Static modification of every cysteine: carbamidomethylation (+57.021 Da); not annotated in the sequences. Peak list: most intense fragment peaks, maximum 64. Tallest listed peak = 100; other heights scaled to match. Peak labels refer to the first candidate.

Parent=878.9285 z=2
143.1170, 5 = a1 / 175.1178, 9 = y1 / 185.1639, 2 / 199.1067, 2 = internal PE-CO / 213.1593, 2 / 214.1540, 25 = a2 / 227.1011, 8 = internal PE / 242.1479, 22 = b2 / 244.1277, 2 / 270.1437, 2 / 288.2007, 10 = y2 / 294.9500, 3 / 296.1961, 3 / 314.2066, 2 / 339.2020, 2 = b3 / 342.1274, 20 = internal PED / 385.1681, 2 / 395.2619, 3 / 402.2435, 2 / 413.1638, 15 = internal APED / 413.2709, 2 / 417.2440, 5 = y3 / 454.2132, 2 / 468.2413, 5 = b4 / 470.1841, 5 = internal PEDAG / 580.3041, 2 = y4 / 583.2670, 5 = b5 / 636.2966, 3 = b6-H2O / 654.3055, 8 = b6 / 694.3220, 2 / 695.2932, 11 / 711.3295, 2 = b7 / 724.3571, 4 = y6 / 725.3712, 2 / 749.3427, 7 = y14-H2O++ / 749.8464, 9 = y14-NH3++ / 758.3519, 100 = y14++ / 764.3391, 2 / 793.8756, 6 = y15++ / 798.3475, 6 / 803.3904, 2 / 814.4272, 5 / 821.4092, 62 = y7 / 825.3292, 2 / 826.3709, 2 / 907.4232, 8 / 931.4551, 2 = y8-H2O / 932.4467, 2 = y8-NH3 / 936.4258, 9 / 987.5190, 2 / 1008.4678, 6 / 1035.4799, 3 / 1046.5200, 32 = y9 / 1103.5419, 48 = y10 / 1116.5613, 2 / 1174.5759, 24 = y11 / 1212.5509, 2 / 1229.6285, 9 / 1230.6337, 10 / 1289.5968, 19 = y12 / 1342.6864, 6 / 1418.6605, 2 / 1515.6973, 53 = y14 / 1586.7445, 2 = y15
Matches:
- (ac)-KAPEDAGPQPGSYEIR | very likely, 95%
Calculated mass: 1755.8428 Da
Error: -0.2 ppm
Matched intensity: 82%
Species: Homo sapiens
Measured neutral mass: 1755.842 Da

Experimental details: The sample was sourced from Homo sapiens. Sample conditions: run type: fraction series; strain: Jurkat; material: cell lysate; extract: ubiquitinated peptides (COFRADIC enrichment); method: Q Exactive. MS/MS fragmentation: HCD.